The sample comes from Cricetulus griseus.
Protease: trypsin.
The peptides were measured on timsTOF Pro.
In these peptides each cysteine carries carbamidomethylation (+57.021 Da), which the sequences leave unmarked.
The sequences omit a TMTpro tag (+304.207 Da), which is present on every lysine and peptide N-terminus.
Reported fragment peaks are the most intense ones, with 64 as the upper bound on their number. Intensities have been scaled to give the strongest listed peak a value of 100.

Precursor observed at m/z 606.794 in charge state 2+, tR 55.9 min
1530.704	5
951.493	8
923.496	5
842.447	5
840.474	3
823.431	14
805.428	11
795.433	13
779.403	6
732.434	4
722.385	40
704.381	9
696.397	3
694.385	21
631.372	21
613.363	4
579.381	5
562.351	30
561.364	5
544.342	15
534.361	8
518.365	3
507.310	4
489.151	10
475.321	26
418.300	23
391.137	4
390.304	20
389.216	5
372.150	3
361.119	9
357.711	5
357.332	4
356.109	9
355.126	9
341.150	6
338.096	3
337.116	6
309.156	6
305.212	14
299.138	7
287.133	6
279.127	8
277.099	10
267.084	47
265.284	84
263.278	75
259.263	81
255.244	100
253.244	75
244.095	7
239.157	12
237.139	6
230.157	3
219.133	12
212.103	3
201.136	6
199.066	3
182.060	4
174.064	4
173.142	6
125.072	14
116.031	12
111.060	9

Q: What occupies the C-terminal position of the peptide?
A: D = aspartate.

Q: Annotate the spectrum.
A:
418.300 → b1
475.321 → b2
562.351 → b3
722.385 → b4
823.431 → b5
951.493 → b6
244.095 → y2-H2O
372.150 → y3-H2O
544.342 → b3-H2O
704.381 → b4-H2O
805.428 → b5-H2O
390.304 → a1
534.361 → a3
694.385 → a4
795.433 → a5
923.496 → a6

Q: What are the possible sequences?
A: IGSCTQQD (almost certain)

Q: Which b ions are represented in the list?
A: b1, b2, b3, b4, b5 and b6.